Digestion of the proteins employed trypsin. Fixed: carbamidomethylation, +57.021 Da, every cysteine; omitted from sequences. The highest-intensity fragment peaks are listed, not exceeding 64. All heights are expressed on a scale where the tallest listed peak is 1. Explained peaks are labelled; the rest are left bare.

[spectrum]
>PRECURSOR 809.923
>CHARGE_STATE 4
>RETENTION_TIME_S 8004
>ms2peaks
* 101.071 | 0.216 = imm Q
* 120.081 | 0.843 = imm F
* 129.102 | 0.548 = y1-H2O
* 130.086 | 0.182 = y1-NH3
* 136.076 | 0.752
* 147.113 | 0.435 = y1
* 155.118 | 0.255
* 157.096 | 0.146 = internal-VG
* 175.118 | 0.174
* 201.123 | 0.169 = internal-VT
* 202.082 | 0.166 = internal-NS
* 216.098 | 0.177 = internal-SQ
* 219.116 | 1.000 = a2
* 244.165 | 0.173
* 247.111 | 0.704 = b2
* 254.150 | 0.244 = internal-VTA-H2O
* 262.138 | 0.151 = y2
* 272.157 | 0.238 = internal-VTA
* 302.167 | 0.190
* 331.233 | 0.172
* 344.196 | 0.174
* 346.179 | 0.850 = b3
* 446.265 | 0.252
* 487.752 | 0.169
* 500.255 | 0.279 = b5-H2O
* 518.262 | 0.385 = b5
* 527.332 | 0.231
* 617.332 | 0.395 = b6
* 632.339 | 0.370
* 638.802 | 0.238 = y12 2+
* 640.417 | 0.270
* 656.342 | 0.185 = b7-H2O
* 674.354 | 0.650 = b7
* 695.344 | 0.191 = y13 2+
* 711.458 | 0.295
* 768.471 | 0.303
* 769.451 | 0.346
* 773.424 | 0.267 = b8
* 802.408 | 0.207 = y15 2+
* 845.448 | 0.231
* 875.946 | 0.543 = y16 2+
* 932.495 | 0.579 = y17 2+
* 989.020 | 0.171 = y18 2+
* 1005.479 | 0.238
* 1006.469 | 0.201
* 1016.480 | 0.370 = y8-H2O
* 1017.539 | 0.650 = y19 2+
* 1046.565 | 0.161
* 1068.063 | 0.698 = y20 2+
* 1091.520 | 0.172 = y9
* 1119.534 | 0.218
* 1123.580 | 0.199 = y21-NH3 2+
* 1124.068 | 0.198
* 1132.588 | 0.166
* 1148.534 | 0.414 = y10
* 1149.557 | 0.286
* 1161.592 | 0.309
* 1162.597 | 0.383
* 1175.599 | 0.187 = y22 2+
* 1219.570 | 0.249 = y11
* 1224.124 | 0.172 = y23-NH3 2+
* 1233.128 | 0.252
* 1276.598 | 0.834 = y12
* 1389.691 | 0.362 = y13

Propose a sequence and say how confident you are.
  M[+15.9949]VVTAVGVNSQTGIIFTLLGAGGEEEEKKDK 99%

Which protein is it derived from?
Plasma membrane calcium-transporting ATPase 2 (Atp2b2, Q9R0K7), residues 271 to 301 (shared; other genes: 1).

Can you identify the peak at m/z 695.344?
The identity of the m/z 695.344 peak is y13 2+: the last 13 residues (LGAGGEEEEKKDK), charge 2+.

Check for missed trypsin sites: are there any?
2; cleavage was missed after K28 and K29.